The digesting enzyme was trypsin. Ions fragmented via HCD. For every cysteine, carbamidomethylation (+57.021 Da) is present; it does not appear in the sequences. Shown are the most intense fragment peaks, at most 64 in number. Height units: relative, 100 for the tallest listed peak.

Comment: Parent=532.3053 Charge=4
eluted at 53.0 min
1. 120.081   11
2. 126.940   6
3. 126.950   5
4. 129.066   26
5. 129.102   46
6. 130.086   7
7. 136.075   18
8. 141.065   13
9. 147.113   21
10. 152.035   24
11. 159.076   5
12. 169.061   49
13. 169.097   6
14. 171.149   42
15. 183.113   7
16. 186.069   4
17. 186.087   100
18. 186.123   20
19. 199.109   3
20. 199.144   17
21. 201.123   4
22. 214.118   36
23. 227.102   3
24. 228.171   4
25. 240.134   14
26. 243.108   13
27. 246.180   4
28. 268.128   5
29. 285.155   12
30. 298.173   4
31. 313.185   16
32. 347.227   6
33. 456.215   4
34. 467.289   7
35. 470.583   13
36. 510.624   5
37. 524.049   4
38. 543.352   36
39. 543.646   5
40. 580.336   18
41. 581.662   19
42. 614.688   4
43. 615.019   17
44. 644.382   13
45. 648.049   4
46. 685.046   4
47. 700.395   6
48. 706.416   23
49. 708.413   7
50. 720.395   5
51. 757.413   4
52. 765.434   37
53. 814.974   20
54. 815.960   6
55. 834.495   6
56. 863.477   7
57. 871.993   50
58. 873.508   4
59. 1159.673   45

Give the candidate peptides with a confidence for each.
GQVVNVNQKPEVKYPVTVK
Confidence in the match: near certain, 99%

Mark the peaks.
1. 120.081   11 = none
2. 126.940   6 = none
3. 126.950   5 = none
4. 129.066   26 = none
5. 129.102   46 = y1-H2O
6. 130.086   7 = y1-NH3
7. 136.075   18 = immonium Y
8. 141.065   13 = none
9. 147.113   21 = y1
10. 152.035   24 = none
11. 159.076   5 = none
12. 169.061   49 = b2-NH3
13. 169.097   6 = none
14. 171.149   42 = VV-CO internal
15. 183.113   7 = VT-H2O internal
16. 186.069   4 = none
17. 186.087   100 = b2
18. 186.123   20 = VN-CO internal
19. 199.109   3 = none
20. 199.144   17 = VV internal
21. 201.123   4 = VT internal
22. 214.118   36 = VN internal
23. 227.102   3 = PE internal
24. 228.171   4 = y2-H2O
25. 240.134   14 = none
26. 243.108   13 = NQ internal
27. 246.180   4 = y2
28. 268.128   5 = b3-NH3
29. 285.155   12 = b3
30. 298.173   4 = PVT internal
31. 313.185   16 = VVN internal
32. 347.227   6 = y3
33. 456.215   4 = NVNQ internal
34. 467.289   7 = y8²⁺
35. 470.583   13 = none
36. 510.624   5 = y13³⁺
37. 524.049   4 = none
38. 543.352   36 = y5
39. 543.646   5 = y14³⁺
40. 580.336   18 = y10²⁺
41. 581.662   19 = y15³⁺
42. 614.688   4 = y16³⁺
43. 615.019   17 = none
44. 644.382   13 = y11²⁺
45. 648.049   4 = none
46. 685.046   4 = none
47. 700.395   6 = none
48. 706.416   23 = y6
49. 708.413   7 = y12²⁺
50. 720.395   5 = none
51. 757.413   4 = none
52. 765.434   37 = y13²⁺
53. 814.974   20 = y14²⁺
54. 815.960   6 = none
55. 834.495   6 = y7
56. 863.477   7 = y15-NH3²⁺
57. 871.993   50 = y15²⁺
58. 873.508   4 = none
59. 1159.673   45 = y10

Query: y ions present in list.
y1, y2, y3, y5, y6, y7, y8, y10, y11, y12, y13, y14, y15 and y16.

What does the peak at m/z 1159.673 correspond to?
For m/z 1159.673, the assignment is y10: the last 10 residues (PEVKYPVTVK), charge 1+.

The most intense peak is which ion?
m/z 186.087 represents b2, namely the first 2 residues (GQ), charge 1+.